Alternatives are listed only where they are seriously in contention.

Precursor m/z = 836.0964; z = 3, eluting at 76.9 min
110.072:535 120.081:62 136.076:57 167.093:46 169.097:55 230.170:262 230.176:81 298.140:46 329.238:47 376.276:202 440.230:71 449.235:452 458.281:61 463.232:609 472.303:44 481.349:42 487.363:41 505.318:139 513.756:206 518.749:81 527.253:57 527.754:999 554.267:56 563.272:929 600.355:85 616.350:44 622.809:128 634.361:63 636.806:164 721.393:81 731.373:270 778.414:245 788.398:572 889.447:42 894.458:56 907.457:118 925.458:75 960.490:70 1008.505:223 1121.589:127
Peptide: [TMT6plex]-VEGTDGHEAFLLTEGSEEK[TMT6plex], 0.99
Modified residues: a TMT 6/10/11-plex tag on the N-terminus and a TMT 6/10/11-plex tag on K19
Mass error: +1.3 ppm
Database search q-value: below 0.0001
Protein: Mitofusin-2 (MFN2, O95140)
Location: 136-154
Organism: Homo sapiens
Ions assigned:
110.072 535 immonium H
120.081 62 immonium F
136.076 57 ?
167.093 46 ?
169.097 55 ?
230.170 262 whole tag
230.176 81 ?
298.140 46 ?
329.238 47 b1
376.276 202 y1
440.230 71 ?
449.235 452 ?
458.281 61 b2
463.232 609 b7++
472.303 44 ?
481.349 42 ?
487.363 41 ?
505.318 139 y2
513.756 206 ?
518.749 81 b8-H2O++
527.253 57 ?
527.754 999 b8++
554.267 56 b9-H2O++
563.272 929 b9++
600.355 85 ?
616.350 44 b4
622.809 128 ?
634.361 63 y3
636.806 164 b10++
721.393 81 y4
731.373 270 b5
778.414 245 y5
788.398 572 b6
889.447 42 y6-H2O
894.458 56 ?
907.457 118 y6
925.458 75 b7
960.490 70 ?
1008.505 223 y7
1121.589 127 y8

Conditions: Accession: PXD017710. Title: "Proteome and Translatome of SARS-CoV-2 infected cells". The sample was prepared from Homo sapiens. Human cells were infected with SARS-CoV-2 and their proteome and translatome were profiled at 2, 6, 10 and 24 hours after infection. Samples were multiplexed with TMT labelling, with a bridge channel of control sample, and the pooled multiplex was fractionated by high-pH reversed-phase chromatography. The sample: run type: fraction series; material: cells; fraction: 2. The enzyme used for digestion was trypsin. The mass spectrometer used was Q Exactive HF, with HCD as the fragmentation method.